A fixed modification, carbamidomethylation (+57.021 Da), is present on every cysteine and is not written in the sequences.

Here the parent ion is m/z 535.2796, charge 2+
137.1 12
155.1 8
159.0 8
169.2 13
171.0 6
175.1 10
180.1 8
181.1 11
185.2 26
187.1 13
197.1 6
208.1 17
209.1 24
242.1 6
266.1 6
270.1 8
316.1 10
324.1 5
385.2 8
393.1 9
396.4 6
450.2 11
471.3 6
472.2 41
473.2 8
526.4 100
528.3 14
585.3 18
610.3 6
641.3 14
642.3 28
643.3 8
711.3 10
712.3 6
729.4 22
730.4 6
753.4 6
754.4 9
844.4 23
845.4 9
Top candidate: QPDSGISSIR[Label:13C(6)15N(4)] - 0.99
Mods: a heavy SILAC label on R10
Chemical formula: C37[13C]6H74N10[15N]4O17
Monoisotopic mass: 1068.5439 Da
Mass error: +0.7 ppm
Protein match: Dolichyl-diphosphooligosaccharide--protein glycosyltransferase subunit 1 (RPN1, P04843)
Position in protein: 269-278
Species: Homo sapiens
Neutral mass: 1068.545 Da
Residues the ladder does not order: S8-I9
Ions assigned:
* 185.2 = y1
* 208.1 = b2-H2O
* 209.1 = b2-NH3
* 324.1 = b3-NH3
* 385.2 = y3
* 471.3 = y9++
* 472.2 = y4
* 473.2 = y4 M+1
* 526.4 = parent-H2O++
* 585.3 = y5
* 642.3 = y6
* 643.3 = y6 M+1
* 711.3 = y7-H2O
* 729.4 = y7
* 730.4 = y7 M+1
* 754.4 = b8-H2O
* 844.4 = y8
* 845.4 = y8 M+1

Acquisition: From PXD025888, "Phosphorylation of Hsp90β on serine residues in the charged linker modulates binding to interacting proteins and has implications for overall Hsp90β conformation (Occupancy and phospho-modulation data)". Sample organism: Homo sapiens. Acquisition was done on Orbitrap Fusion. MS2 resolution: low (0.5 m/z tolerance).